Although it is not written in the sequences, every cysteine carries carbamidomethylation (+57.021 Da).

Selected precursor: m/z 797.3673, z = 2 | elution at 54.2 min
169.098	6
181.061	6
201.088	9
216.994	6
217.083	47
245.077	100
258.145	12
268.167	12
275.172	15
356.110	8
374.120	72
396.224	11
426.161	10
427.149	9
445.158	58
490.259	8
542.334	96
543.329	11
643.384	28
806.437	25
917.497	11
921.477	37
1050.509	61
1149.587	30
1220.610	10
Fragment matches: 245.077 b2, 542.334 y5, 374.120 b3, 1050.509 y9, 445.158 b4, 217.083 a2, 921.477 y8, 1149.587 y10, 643.384 y6, 806.437 y7, 275.172 y2, 258.145 y2-NH3, 268.167 int PAV, 396.224 int PAVQ, 1220.610 y11, 201.088 int EA, 427.149 b4-H2O, 356.110 b3-H2O, 169.098 int PA
Sequence: DEEAVEDYTPAVQK
Confidence in the match: 99%
Precursor error: -0.3 ppm; Backbone bonds with an ion: 9 of 13; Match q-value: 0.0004; Protein: Uncharacterized protein (THAPSDRAFT_8409, B8C9E5); Protein positions: 22-35; Precursor neutral mass: 1592.720 Da

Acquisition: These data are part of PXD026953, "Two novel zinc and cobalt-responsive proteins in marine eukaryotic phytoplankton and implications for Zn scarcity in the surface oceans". Sample conditions: organism: Thalassiosira pseudonana; strain: CCMP1335; material: whole cells; treatment: cobalt added (no zinc); time: log phase; medium: EDTA-buffered trace metal seawater medium. Proteolysis was carried out with trypsin. Instrument = Q Exactive.